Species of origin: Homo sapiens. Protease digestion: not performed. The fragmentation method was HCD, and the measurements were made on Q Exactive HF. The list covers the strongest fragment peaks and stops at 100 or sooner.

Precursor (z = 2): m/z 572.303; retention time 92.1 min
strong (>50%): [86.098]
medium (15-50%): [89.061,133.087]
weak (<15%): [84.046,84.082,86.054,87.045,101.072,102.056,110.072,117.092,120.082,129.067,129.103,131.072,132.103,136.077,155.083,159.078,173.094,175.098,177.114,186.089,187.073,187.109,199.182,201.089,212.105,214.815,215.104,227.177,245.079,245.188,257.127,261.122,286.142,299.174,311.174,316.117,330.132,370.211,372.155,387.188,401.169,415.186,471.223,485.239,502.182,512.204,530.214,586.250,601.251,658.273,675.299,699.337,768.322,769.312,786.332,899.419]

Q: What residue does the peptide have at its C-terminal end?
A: Leucine or isoleucine, written L/I.

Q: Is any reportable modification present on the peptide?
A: No modification to report.

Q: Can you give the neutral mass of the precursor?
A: M = (m/z − 1.00728) × 2 = 1142.591 Da.

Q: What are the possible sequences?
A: AEDVDAGQIIL
Posterior probability: 99%

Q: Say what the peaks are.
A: 84.05 E-H2O immonium, 86.10 L/I immonium, 101.07 Q immonium, 102.06 E immonium, 129.07 internal AG, 132.10 y1, 159.08 internal DA-CO, 173.09 a2, 186.09 internal GQ, 187.07 internal DA, 187.11 internal DV-CO, 201.09 b2, 215.10 internal DV, 227.18 y2-H2O, 245.08 internal ED, 245.19 y2, 257.13 internal AGQ, 286.14 internal VDA, 299.17 internal GQI, 316.12 b3, 330.13 internal DVD, 370.21 internal AGQI, 372.16 internal DAGQ, 387.19 a4, 401.17 internal DVDA, 415.19 b4, 512.20 b5-H2O, 530.21 b5, 601.25 b6, 658.27 b7, 768.32 b8-H2O, 769.31 b8-NH3, 786.33 b8, 899.42 b9

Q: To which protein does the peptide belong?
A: Trifunctional purine biosynthetic protein adenosine-3 (GART, P22102), residues 947 to 957.

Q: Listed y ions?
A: y1 and y2.

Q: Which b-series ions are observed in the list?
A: b2, b3, b4, b5, b6, b7, b8 and b9.

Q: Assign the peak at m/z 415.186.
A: The peak at m/z 415.186 belongs to b4, i.e. the first 4 residues (AEDV), charge 1+.